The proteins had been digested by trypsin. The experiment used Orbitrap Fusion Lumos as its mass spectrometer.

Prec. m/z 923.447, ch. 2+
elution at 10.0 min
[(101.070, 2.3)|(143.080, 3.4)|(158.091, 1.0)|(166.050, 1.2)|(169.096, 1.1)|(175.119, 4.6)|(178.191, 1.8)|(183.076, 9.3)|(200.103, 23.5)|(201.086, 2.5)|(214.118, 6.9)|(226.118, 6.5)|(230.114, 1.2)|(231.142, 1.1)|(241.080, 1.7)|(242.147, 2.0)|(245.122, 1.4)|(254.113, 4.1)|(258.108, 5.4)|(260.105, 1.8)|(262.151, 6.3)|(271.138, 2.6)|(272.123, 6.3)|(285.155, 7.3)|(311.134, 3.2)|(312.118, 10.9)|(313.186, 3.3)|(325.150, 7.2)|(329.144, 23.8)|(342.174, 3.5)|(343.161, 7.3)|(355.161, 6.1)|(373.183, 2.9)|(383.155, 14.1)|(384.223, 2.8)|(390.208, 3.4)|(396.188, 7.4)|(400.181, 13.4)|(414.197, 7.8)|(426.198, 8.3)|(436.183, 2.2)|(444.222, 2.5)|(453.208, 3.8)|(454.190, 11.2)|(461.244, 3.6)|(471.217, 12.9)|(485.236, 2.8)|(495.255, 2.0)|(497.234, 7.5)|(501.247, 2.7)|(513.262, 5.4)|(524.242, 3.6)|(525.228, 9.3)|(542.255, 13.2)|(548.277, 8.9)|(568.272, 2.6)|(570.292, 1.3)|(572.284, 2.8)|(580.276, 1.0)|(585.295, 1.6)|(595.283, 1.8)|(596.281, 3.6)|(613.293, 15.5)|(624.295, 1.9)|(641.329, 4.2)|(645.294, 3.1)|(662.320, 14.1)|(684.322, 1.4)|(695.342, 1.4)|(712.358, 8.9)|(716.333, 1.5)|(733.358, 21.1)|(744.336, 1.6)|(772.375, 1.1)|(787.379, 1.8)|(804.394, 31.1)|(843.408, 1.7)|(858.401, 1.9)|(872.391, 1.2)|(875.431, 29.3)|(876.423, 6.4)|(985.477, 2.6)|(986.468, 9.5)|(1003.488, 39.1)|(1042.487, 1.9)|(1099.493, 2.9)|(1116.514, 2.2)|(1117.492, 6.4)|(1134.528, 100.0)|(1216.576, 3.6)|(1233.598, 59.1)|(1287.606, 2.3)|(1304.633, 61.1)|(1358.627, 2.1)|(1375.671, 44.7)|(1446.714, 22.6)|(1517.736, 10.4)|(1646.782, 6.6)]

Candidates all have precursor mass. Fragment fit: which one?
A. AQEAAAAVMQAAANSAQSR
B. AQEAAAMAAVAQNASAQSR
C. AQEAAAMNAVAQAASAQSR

A - AQEAAAAVMQAAANSAQSR.

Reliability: high, 99%
Peak assignments: 175.12 -> y1; 262.15 -> y2; 390.21 -> y3; 461.24 -> y4; 548.28 -> y5; 662.32 -> y6; 733.36 -> y7; 804.39 -> y8; 875.43 -> y9; 1003.49 -> y10; 1134.53 -> y11; 1233.60 -> y12; 1304.63 -> y13; 1375.67 -> y14; 1446.71 -> y15; 1517.74 -> y16; 1646.78 -> y17; 200.10 -> b2; 329.14 -> b3; 400.18 -> b4; 471.22 -> b5; 542.26 -> b6; 613.29 -> b7; 712.36 -> b8; 843.41 -> b9; 1042.49 -> b11; 158.09 -> y1-17; 245.12 -> y2-17; 373.18 -> y3-17; 444.22 -> y4-17; 645.29 -> y6-17; 716.33 -> y7-17; 858.40 -> y9-17; 985.48 -> y10-18; 986.47 -> y10-17; 1116.51 -> y11-18; 1117.49 -> y11-17; 1216.58 -> y12-17; 1287.61 -> y13-17; 183.08 -> b2-17; 311.13 -> b3-18; 312.12 -> b3-17; 383.16 -> b4-17; 453.21 -> b5-18; 454.19 -> b5-17; 524.24 -> b6-18; 525.23 -> b6-17; 595.28 -> b7-18; 585.30 -> a7; 143.08 -> AA internal; 201.09 -> EA internal; 214.12 -> AAA internal; 230.11 -> QE-28 internal; 242.15 -> AAV internal; 254.11 -> EAA-18 internal; 258.11 -> QE internal; 260.11 -> MQ internal; 271.14 -> QAA internal; 272.12 -> EAA internal; 285.16 -> AAAA internal; 313.19 -> AAAV internal; 342.17 -> QAAA internal; 343.16 -> EAAA internal; 101.07 -> imm(Q)